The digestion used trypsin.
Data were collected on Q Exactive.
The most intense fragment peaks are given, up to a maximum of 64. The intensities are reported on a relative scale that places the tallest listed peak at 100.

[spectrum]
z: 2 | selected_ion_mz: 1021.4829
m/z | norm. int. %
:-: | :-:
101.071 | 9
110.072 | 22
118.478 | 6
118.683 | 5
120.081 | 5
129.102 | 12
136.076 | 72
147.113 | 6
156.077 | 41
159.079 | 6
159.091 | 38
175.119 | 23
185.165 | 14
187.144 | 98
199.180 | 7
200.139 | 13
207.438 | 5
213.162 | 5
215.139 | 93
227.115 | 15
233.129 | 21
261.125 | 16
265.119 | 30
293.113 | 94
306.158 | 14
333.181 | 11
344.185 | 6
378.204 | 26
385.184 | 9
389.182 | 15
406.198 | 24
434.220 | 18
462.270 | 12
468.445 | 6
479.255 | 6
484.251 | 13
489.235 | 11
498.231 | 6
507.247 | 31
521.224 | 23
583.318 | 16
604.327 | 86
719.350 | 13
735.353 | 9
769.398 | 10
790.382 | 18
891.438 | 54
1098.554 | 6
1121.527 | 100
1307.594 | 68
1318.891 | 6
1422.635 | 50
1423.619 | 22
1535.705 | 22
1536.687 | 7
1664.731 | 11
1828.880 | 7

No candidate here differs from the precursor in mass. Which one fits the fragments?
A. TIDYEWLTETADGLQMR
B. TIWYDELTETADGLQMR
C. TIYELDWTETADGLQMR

TIYELDWTETADGLQMR, choice C.

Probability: 99%
Assignments: 101.071 -> imm(Q) | 136.076 -> imm(Y) | 159.091 -> imm(W) | 175.119 -> y1 | 187.144 -> a2 | 215.139 -> b2 | 265.119 -> int. YE-CO | 293.113 -> int. YE | 306.158 -> y2 | 378.204 -> b3 | 406.198 -> int. IYE | 434.220 -> y3 | 489.235 -> b4-H2O | 507.247 -> b4 | 521.224 -> int. YELD | 604.327 -> y5 | 719.350 -> y6 | 735.353 -> b6 | 790.382 -> y7 | 891.438 -> y8 | 1121.527 -> y10 | 1307.594 -> y11 | 1422.635 -> y12 | 1535.705 -> y13 | 1664.731 -> y14